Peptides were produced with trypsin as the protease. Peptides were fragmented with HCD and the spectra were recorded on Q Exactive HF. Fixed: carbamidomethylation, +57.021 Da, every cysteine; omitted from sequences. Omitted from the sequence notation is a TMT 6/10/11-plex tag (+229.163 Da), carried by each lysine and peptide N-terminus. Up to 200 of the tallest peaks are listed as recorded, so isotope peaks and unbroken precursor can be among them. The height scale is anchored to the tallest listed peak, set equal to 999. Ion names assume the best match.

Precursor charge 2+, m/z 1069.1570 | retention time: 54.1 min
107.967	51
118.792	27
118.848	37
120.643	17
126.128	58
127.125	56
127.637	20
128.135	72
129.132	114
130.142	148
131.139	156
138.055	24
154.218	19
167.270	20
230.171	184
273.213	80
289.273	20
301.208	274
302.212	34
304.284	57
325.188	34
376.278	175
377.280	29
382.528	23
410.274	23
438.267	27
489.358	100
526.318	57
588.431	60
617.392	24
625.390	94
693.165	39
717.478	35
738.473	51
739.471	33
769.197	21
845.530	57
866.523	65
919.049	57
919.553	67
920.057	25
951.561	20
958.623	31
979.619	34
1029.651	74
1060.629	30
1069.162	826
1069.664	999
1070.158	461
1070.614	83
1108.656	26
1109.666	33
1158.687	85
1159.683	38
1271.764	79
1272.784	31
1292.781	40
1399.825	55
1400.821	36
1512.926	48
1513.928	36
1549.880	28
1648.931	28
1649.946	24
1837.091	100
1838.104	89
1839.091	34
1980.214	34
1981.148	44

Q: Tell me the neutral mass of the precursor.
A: 2136.299 Da = 2 × (m/z − 1.00728).

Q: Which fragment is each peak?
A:
126.128 → tag reporter
127.125 → tag reporter
128.135 → tag reporter
129.132 → tag reporter
130.142 → tag reporter
131.139 → tag reporter
230.171 → intact tag
273.213 → a1
301.208 → b1
302.212 → b1 M+1
325.188 → internal PGAV
376.278 → y1
377.280 → y1 M+1
489.358 → y2
526.318 → b4
588.431 → y3
625.390 → b5
717.478 → y4
738.473 → b6
739.471 → b6 M+1
845.530 → y5
866.523 → b7
919.049 → y15++
919.553 → y15++ M+1
920.057 → y15++ M+2
958.623 → y6
979.619 → b8
1029.651 → y7
1060.629 → parent-NH3++
1069.162 → parent++
1069.664 → parent++ M+1
1070.158 → parent++ M+2
1108.656 → b9
1109.666 → b9 M+1
1158.687 → y8
1159.683 → y8 M+1
1271.764 → y9
1292.781 → b11
1399.825 → y10
1400.821 → y10 M+1
1512.926 → y11
1513.928 → y11 M+1
1549.880 → b13
1648.931 → b14
1649.946 → b14 M+1
1837.091 → y15
1838.104 → y15 M+1

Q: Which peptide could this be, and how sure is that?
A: APGAVLQIEALQEVLK 99%

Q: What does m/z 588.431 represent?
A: The signal at m/z 588.431 corresponds to y3, namely the last 3 residues (VLK), charge 1+.